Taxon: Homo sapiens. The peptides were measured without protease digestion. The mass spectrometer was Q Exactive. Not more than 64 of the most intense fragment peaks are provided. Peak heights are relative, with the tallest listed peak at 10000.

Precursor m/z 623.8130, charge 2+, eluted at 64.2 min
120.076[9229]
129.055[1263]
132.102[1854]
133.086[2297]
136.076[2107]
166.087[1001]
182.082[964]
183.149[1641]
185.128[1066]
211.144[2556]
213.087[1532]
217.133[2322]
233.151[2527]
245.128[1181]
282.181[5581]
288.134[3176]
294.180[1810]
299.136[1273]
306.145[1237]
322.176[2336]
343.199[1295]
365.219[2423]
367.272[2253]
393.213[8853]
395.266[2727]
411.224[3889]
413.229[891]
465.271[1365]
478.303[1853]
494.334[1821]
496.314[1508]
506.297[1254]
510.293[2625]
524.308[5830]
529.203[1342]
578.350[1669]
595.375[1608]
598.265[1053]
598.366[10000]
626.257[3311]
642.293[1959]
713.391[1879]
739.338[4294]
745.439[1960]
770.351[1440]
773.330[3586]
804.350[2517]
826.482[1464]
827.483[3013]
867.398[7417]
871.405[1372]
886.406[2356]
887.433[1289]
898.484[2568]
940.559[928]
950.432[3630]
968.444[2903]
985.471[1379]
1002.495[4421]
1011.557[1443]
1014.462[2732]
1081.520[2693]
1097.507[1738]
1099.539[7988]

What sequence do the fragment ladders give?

The precursor appears at m/z 623.8130 with charge 2+; its neutral mass is 1245.611 Da.

Stepping through the y ions from the C-terminus, beginning from water plus a proton (19.018):
y1 132.102: +113.084 = L/I
y2 233.151: +101.049 = T
y ion 1002.495: +769.344 = a stretch of undetermined residues
y ion 1099.539: +97.044 = P
From the last y ion up to MH+: 147.08 = F

From a start of one proton (1.007), the b ions read from the N-terminal end:
b2 245.128: +244.121 = perhaps F + P, or L/I + M (order unknown)
b ion 773.330: +528.202 = a stretch of undetermined residues
b ion 886.406: +113.076 = L/I
b ion 1014.462: +128.056 = Q
The last b ion falls 214.15 short of MH+ minus water, which corresponds to perhaps L/I + T (order unknown)

Sequence with mass gaps: FP<gap 528.202>LQTL. Each L may be isoleucine.

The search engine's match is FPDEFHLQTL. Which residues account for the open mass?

528.202: DEFH, 528.197 by calculation
Its calculated mass is 1245.603 Da, and the precursor gives 1245.611.

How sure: 0.98
Identified fragments:
* 1099.539 = y(9)
* 1002.495 = y(8)
* 739.338 = int. PDEFHL
* 773.330 = b(6)
* 626.257 = int. PDEFH
* 1014.462 = b(8)
* 1081.520 = y(9)-H2O
* 233.151 = y(2)
* 886.406 = b(7)
* 217.133 = a(2)
* 132.102 = y(1)
* 1097.507 = b(9)-H2O
* 985.471 = y(8)-NH3
* 529.203 = int. DEFH
* 343.199 = y(3)-H2O
* 245.128 = b(2)